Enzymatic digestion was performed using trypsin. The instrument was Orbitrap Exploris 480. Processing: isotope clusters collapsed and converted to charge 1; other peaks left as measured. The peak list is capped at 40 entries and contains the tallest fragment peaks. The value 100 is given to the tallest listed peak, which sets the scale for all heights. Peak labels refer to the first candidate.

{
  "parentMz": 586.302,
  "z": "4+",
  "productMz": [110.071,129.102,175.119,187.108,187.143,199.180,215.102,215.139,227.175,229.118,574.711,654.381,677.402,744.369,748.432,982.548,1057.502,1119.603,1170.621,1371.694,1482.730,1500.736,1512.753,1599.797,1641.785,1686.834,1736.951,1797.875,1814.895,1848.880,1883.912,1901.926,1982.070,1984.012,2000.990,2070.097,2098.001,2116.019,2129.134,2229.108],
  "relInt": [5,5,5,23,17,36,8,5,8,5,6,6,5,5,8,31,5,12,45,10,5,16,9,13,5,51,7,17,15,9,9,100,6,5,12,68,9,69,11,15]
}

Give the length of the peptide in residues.
Length: 20 residues.

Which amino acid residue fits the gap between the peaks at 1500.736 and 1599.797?
gap=99.061; residue=valine (V); residue mass=99.068

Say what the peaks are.
y1 +R 175.119, y5 677.402, y6 +A 748.432, y8 +PH 982.548, y9 +H 1119.603, y11 +HD 1371.694, y12 +E 1500.736, y13 +V 1599.797, y14 +S 1686.834, y15 +Q 1814.895, y16 +S 1901.926, y17 +V 2000.990, y18 +D 2116.019, y19 +I 2229.108, b2 +II 227.175, y12-H2O 1482.730, y15-NH3 1797.875, y16-H2O 1883.912, y18-H2O 2098.001, a2 199.180, internal VS 187.108, internal DV 215.102, internal ID 229.118, immonium H 110.071

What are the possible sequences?
#1 IIDVSQSVEHDHPHALEFLR (prob. 99%)

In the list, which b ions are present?
b2.

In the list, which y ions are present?
y1, y5, y6, y8, y9, y11, y12, y13, y14, y15, y16, y17, y18 and y19.

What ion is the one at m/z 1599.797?
m/z 1599.797, ion y13, the last 13 residues (VEHDHPHALEFLR), charge 1+.

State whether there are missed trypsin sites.
None present.